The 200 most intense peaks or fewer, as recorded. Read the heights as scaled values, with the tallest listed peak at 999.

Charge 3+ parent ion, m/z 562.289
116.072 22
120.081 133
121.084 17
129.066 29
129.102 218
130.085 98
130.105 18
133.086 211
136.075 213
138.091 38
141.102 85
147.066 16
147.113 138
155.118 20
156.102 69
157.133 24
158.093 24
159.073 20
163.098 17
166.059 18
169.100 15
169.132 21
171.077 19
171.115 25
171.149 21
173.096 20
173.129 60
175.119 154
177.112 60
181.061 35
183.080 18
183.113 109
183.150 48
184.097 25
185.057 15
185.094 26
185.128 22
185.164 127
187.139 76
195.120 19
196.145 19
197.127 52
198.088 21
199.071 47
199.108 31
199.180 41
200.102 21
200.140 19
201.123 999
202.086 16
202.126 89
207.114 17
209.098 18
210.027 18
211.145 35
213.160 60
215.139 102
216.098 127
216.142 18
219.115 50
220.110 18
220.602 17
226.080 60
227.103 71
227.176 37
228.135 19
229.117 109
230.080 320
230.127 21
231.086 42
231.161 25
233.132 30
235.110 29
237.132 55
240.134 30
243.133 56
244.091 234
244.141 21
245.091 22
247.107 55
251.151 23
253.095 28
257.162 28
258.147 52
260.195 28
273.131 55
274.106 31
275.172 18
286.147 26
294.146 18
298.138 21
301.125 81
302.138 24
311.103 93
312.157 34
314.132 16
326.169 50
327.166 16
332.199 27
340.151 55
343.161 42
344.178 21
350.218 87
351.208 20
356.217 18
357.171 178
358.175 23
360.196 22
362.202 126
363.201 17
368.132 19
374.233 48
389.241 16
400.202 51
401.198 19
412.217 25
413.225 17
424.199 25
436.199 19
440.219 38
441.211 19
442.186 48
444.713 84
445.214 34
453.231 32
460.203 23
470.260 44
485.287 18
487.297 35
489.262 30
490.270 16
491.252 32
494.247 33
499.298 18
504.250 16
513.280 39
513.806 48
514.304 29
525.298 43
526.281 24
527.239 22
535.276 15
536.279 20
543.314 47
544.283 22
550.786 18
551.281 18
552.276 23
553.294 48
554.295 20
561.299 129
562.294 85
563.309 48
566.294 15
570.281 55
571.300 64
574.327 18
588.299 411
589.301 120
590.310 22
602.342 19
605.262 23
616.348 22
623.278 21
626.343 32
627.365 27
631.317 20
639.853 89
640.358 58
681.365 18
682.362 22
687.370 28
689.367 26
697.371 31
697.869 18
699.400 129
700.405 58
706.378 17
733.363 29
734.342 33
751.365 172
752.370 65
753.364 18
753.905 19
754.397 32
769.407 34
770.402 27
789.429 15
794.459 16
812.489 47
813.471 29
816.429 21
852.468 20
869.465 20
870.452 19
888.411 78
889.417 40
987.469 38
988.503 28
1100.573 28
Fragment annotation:
y1 147.113
y2 275.172
y2++ 138.091
y3 362.202
y4 491.252
y5 588.299
y6 751.365
y7 888.411
y7++ 444.713
y8++ 494.247
y9 1100.573
y9++ 550.786
b2 229.117
b3 343.161
y1-H2O 129.102
y1-NH3 130.085
y2-H2O 257.162
y2-NH3 258.147
y5-H2O 570.281
y6-H2O 733.363
y6-NH3 734.342
y7-NH3++ 436.199
a2 201.123
internal PES 314.132
internal LVH 350.218
internal EIL 356.217
internal LNEI 470.260
internal LVHY 513.280
imm Y 136.075
y1-H2O iso1 130.105
a2 iso1 202.126
y7++ iso1 445.214
y5 iso1 589.301
y5 iso2 590.310
y6 iso1 752.370
y7 iso1 889.417
Hits:
  DLNEILVHYPESQK (prob. 99%)
Modified residues: none | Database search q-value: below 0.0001 | Source protein: Cyclic nucleotide-gated channel beta-1 (Cngb1, E1AZ71) | Location: 1137-1150 | Organism: Mus musculus | Order not fixed by the main ion series: D1-L2, E4-I5

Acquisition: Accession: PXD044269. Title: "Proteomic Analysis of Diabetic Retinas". Species of origin: Mus musculus. The study asks how diabetes changes the retinal proteome and O-glycoproteome in mice. Retinas from streptozotocin-induced diabetic and vehicle-treated control mice were taken 12 weeks after injection and analysed by global GeLC-MS/MS proteomics, with a separate O-glycan enriched workflow. Experimental condition: strain: C57BL/6J; material: retina; extract: global proteome (no glycan enrichment). Protease: trypsin. Instrument: LTQ Orbitrap Velos (fragmentation by HCD).